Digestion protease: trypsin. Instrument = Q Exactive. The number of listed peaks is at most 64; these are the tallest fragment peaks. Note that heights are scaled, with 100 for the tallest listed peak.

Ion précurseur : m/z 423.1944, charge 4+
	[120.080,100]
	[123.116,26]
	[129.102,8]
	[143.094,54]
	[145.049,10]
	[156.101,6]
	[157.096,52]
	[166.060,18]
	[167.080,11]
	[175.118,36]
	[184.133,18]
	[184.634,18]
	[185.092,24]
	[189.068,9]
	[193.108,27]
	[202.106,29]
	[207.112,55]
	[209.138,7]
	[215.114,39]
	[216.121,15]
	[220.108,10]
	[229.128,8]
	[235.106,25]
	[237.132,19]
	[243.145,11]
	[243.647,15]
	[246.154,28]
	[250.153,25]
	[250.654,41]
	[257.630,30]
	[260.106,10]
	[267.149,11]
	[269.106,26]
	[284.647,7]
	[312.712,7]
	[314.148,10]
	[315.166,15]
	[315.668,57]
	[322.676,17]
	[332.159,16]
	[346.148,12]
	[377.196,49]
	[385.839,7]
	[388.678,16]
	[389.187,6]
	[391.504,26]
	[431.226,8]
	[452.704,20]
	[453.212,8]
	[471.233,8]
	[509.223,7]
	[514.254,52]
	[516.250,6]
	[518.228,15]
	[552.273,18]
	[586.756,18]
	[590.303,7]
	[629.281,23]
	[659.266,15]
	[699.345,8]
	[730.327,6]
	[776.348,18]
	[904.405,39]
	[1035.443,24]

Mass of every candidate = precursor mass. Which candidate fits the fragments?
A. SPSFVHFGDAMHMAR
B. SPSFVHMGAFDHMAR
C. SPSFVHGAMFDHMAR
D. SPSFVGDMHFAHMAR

B, i.e. SPSFVHMGAFDHMAR.

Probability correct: 0.99
Ion assignments: 175.118 -> y1; 246.154 -> y2; 377.196 -> y3; 514.254 -> y4; 257.630 -> y4(2+); 629.281 -> y5; 776.348 -> y6; 388.678 -> y6(2+); 904.405 -> y8; 452.704 -> y8(2+); 1035.443 -> y9; 518.228 -> y9(2+); 586.756 -> y10(2+); 391.504 -> y10(3+); 185.092 -> b2; 229.128 -> y2-NH3; 509.223 -> y9-H2O(2+); 167.080 -> b2-H2O; 157.096 -> a2; 189.068 -> MG internal; 207.112 -> SF-CO internal; 209.138 -> VH-CO internal; 235.106 -> SF internal; 237.132 -> VH internal; 260.106 -> MGA internal; 269.106 -> HM internal; 314.148 -> PSF-H2O internal; 332.159 -> PSF internal; 431.226 -> PSFV internal; 471.233 -> SFVH internal; 120.080 -> imm(F)